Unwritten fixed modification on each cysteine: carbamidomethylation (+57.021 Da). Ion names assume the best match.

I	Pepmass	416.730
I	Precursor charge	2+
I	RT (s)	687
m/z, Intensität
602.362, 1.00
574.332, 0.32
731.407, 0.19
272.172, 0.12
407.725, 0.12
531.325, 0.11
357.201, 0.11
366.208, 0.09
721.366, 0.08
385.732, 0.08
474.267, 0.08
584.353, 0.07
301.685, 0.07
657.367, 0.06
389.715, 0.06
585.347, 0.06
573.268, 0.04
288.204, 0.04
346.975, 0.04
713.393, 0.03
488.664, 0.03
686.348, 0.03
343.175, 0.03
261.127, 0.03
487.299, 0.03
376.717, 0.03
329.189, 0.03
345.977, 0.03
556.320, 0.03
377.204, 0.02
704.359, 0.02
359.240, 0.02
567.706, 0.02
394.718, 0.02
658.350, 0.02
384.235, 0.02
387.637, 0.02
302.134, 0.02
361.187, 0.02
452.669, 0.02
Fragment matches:
m/z 602.362: y5
m/z 731.407: y6
m/z 407.725: p-H2O^2
m/z 531.325: y4
m/z 357.201: y6-H2O^2
m/z 366.208: y6^2
m/z 584.353: y5-H2O
m/z 301.685: y5^2
m/z 573.268: b5
m/z 713.393: y6-H2O
m/z 686.348: b6
m/z 343.175: internal ADR
m/z 658.350: a6
m/z 302.134: b3
Proposed peptide: TEADRLK (confidence 99%)
Calculated mass: 831.4450 Da; Matched intensity: 59%; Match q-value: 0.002; Species: Myxococcus xanthus; Specificity: one end was not made by the enzyme; Stretches of unproven order: D4-R5

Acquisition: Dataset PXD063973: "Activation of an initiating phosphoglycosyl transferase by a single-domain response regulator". The sample was taken from Myxococcus xanthus DK 1622. Experimental condition: strain: DK1622 background; material: cells. Enzyme: trypsin. Instrument = Orbitrap Exploris 480; fragmentation = HCD.